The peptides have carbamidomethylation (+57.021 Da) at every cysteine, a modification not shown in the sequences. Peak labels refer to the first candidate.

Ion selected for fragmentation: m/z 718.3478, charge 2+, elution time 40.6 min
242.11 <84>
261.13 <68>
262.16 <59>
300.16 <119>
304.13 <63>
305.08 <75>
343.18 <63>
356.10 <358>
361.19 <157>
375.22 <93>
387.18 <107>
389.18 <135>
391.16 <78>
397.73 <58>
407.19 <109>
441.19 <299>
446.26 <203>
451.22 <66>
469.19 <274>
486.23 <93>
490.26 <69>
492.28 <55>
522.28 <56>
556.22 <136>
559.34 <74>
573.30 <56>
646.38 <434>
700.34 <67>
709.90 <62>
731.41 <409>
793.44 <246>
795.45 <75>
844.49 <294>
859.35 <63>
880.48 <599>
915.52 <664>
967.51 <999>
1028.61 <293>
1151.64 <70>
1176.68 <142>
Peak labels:
375.22	y3 +DLK
446.26	y4 +A
559.34	y5 +I
646.38	y6 +S
793.44	y7 +F
880.48	y8 +S
967.51	y9 +S
356.10	b3 +[Glu->pyro-Glu]-EED
469.19	b4 +L
556.22	b5 +S
859.35	b8-H2O
441.19	a4
300.16	internal IAD
Candidates, best first:
  [Glu->pyro-Glu]-EEDLSSFSIADLK, favoured
Measured neutral mass: 1434.681 Da

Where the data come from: Sample origin: Mus musculus. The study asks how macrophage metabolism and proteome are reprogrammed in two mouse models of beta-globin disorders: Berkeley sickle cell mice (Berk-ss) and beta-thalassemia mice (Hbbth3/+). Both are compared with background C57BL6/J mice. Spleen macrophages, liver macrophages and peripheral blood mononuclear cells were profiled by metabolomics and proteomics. Sample details: material: spleen macrophages; health: beta-thalassemia; genotype: Hbbth3/+ (heterozygous beta1/beta2 globin deletion). The peptides result from digestion with trypsin. Data were collected on timsTOF Pro 2.